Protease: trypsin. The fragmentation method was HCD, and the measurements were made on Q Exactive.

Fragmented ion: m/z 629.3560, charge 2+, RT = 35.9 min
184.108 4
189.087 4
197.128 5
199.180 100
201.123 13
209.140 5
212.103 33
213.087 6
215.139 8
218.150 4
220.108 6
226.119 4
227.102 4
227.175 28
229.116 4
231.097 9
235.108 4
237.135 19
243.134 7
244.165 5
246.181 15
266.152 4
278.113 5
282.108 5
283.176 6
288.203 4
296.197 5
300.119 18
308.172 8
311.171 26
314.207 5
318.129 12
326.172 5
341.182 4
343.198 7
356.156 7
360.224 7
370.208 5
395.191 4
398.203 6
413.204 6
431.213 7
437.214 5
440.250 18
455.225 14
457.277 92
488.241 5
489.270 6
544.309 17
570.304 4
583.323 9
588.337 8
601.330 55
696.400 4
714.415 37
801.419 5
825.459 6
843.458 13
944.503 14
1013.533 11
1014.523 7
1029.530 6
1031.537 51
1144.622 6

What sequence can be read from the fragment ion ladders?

Precursor: m/z 629.3560; charge: 2+; neutral mass: 1256.697 Da.

For the y series, read from the C-terminus and start from water plus a proton (19.018):
y2 246.181: +227.163 = a gap that fits K + V (order open)
y3 360.224: +114.043 = N
y4 457.277: +97.053 = P
y5 544.309: +87.032 = S
y6 601.330: +57.021 = G
y8 843.458: +242.128 = a gap that fits E + L/I, or K + N (order open)
y9 944.503: +101.045 = T
y10 1031.537: +87.034 = S
y11 1144.622: +113.085 = L/I
MH+ minus the last y ion: 113.08 = L/I

b ions in order from the N-terminus, measured from a proton (1.007):
b2 227.175: +226.168 = a mass that would fit L/I + L/I
b3 314.207: +87.032 = S

That gives LLST<gap 242.128>GSPN<gap 227.163>; these steps do not settle the rest. Mass does not tell L from I, so L stands for either.

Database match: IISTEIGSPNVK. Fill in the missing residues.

242.128 Da is EI, whose residues add up to 242.127.
227.163 Da is VK, whose residues add up to 227.163.
Whole peptide: calculated 1256.698 Da, measured 1256.697.

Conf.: 0.99
Ion assignments:
m/z 246.181: y2
m/z 360.224: y3
m/z 457.277: y4
m/z 544.309: y5
m/z 601.330: y6
m/z 843.458: y8
m/z 944.503: y9
m/z 1031.537: y10
m/z 1144.622: y11
m/z 227.175: b2
m/z 314.207: b3
m/z 343.198: y3-NH3
m/z 440.250: y4-NH3
m/z 583.323: y6-H2O
m/z 1013.533: y10-H2O
m/z 296.197: b3-H2O
m/z 199.180: a2
m/z 184.108: internal-PN-CO
m/z 189.087: internal-ST
m/z 201.123: internal-IS
m/z 212.103: internal-PN
m/z 213.087: internal-TE-H2O
m/z 215.139: internal-EI-CO
m/z 231.097: internal-TE
m/z 243.134: internal-EI
m/z 300.119: internal-STE-H2O
m/z 311.171: internal-PNV
m/z 318.129: internal-STE
m/z 356.156: internal-GSPN
m/z 398.203: internal-SPNV
m/z 431.213: internal-ISTE